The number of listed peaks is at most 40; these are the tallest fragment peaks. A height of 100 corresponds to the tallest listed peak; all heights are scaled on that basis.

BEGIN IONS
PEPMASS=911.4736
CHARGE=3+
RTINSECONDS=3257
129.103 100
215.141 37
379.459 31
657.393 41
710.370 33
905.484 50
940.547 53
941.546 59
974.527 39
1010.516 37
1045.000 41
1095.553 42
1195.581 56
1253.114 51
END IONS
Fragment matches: no assignments
Top hit: not identified

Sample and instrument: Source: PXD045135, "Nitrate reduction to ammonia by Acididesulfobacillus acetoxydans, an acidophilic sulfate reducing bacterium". The analysed material came from Acididesulfobacillus acetoxydans. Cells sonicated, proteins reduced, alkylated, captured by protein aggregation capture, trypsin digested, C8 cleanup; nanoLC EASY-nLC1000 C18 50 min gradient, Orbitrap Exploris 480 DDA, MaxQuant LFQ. Sample details: strain: DSM 29876; material: cells; medium: anoxic basal medium with glycerol and yeast extract; time: mid-exponential phase; treatment: nitrate as electron acceptor (20 mM nitrate). The protein sample was treated with trypsin for digestion. Acquisition: HCD on Orbitrap Exploris 480.